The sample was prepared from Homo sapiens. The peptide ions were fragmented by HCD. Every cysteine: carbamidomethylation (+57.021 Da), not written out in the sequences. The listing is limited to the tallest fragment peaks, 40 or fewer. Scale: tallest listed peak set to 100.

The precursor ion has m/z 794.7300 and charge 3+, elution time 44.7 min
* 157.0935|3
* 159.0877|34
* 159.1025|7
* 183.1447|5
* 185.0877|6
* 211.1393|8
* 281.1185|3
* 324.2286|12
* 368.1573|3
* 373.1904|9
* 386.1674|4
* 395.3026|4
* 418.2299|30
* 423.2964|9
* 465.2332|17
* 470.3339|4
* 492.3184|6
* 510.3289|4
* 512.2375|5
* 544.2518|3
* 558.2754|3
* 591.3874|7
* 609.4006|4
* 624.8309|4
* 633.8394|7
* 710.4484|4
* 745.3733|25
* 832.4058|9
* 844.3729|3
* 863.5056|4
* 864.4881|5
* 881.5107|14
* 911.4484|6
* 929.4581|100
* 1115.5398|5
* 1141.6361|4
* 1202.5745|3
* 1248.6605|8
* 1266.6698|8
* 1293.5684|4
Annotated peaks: {"418.2299": "y4", "745.3733": "y7", "373.1904": "y7 2+", "832.4058": "y8", "929.4581": "y9", "465.2332": "y9 2+", "1115.5398": "y10", "558.2754": "y10 2+", "1202.5745": "y11", "324.2286": "b3", "423.2964": "b4", "510.3289": "b5", "609.4006": "b6", "710.4484": "b7", "881.5107": "b9", "1266.6698": "b13", "911.4484": "y9-H2O", "492.3184": "b5-H2O", "591.3874": "b6-H2O", "863.5056": "b9-H2O", "864.4881": "b9-NH3", "1248.6605": "b13-H2O", "395.3026": "a4", "386.1674": "int(PSNS)", "512.2375": "int(PSPTE)"}
Call: PLLVSVTGNPSNSWPSPTEPSSK via the M+1 peak - probable
PTMs: none | Chemical formula: C105H165N27O36 | Calculated monoisotopic mass: 2380.1911 Da | Share of listed intensity explained: 76% | Backbone bonds with an ion: 12 of 22 | Neutral mass: 2381.168 Da (M+1 peak)